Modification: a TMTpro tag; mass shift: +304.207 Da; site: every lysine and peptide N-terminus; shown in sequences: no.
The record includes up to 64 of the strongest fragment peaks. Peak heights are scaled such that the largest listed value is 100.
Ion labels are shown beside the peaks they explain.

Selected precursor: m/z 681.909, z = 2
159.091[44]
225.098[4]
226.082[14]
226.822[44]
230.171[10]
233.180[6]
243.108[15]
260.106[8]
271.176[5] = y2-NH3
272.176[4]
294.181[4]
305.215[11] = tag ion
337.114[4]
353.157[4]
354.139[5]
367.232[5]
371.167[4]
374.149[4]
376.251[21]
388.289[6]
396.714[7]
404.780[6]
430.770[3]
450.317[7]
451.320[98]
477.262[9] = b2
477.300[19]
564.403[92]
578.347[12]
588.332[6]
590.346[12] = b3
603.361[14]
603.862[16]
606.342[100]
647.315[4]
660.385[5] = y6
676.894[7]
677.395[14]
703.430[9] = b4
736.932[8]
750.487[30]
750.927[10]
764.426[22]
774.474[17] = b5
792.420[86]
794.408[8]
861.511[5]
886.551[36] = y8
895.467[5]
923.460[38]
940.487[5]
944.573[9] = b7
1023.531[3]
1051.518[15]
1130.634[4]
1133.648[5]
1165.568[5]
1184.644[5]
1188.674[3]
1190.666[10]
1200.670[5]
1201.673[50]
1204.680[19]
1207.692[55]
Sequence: GDLIAIGMIR - 90%
Mods: only the fixed ones; Monoisotopic mass: 1361.8025 Da; Share of listed intensity explained: 10%; Order not fixed by the main ion series: G1-D2, I6-G7, M8-R10
Further peaks fit a co-eluting peptide: ATEWMQNQWLK, 3+, precursor 681.70. Ions: y1 at 451.320 | b2 at 477.300 | y2 at 564.403 | b3 at 606.342 | y3 at 750.487 | b4 at 792.420 | b5 at 923.460 | b6 at 1051.518 | b7 at 1165.568

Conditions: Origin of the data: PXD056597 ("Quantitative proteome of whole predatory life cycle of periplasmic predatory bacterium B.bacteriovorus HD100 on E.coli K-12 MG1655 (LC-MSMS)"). Taxon: Bdellovibrio bacteriovorus HD100. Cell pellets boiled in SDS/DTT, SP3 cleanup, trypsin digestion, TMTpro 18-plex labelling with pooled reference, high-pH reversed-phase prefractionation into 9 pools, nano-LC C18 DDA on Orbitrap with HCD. Conditions of this sample: strain: HD100 and K-12 MG1655; material: cell pellet; genotype: wild type; medium: Ca/HEPES buffer. Digestion: trypsin. Instrument used: Orbitrap Fusion Lumos.